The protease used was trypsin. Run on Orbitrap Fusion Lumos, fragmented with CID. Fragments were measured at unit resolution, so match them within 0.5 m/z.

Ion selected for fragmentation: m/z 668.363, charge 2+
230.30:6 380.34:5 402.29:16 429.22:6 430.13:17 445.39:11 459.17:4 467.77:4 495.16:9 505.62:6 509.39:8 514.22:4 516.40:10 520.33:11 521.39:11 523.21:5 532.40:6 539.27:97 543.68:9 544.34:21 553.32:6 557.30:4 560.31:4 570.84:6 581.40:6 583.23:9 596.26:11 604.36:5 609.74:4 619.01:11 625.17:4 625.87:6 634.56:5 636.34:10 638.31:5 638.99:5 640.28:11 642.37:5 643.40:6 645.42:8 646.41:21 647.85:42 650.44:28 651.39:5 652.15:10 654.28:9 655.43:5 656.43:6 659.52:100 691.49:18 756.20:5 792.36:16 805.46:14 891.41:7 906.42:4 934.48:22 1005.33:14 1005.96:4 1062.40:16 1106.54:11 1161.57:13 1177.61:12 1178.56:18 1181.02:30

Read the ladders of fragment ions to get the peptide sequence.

Neutral mass 1334.711 Da (precursor m/z 668.363, 2+).

From the C-terminus, the y series, with water plus one proton (19.018) as its origin:
y? 402.29: +383.27 = a gap, left open
y? 645.42: +243.13 = a gap that may be D + Q, or E + N, or G + W, or R + S (this step gives no order)
y? 792.36: +146.94 = F
y? 891.41: +99.05 = V
From the last y ion to the whole peptide (MH+): 444.31 = a gap that may be N + T, or Q + S, after taking off the terminal +229.16 (this step gives no order)

b series, N-terminal residue first, counted from a proton (1.007):
b2 445.39: +444.38 = a gap that may be N + T, or Q + S, after taking off the terminal +229.16 (this step gives no order)
b3 544.34: +98.95 = V
b4 691.49: +147.15 = F
b5 805.46: +113.97 = N
b6 934.48: +129.02 = E
b7 1062.40: +127.92 = Q
b8 1161.57: +99.17 = V
End of the b ladder to MH+ - H2O: 156.14 = R

So far the sequence reads <gap 444.38>VFNEQVR, with masses in place of the unread parts.

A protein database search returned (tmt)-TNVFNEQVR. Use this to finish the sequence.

444.38 = (tmt)-TN (calculated 444.254)
The peptide's calculated mass is 1334.715 Da.

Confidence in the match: 99%
Annotation: 402.29 -> y3; 445.39 -> b2; 514.22 -> y4-NH3; 516.40 -> a3; 544.34 -> b3; 645.42 -> y5; 659.52 -> p-H2O²⁺; 691.49 -> b4; 792.36 -> y6; 805.46 -> b5; 891.41 -> y7; 934.48 -> b6; 1062.40 -> b7; 1161.57 -> b8